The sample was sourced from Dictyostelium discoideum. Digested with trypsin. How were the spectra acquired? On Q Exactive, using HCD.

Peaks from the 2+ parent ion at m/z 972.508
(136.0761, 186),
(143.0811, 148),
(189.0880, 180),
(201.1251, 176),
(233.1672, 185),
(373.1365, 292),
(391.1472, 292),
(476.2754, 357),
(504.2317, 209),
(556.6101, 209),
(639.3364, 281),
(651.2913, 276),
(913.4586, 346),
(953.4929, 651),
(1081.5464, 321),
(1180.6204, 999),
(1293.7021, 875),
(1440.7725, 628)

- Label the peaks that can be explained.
  136.0761 Imm-Y, 189.0880 b2+, 201.1251 SL internal, 373.1365 b4-H2O+, 391.1472 b4+, 476.2754 y4+, 504.2317 b5+, 639.3364 y5+, 651.2913 b6+, 953.4929 y8+, 1081.5464 y9+, 1180.6204 y10+, 1293.7021 y11+, 1440.7725 y12+

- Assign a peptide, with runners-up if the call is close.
  STSDLFIVQSNLYSLEK
Conf.: 0.99
Also possible: none in contention

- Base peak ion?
  mz=1180.6204; ion=y10+; description=the last 10 residues (VQSNLYSLEK), charge 1+

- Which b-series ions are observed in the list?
  b2, b4, b5 and b6.

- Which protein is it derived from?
  UTP--glucose-1-phosphate uridylyltransferase 2 (ugpB, Q54YZ0), residues 391 to 407.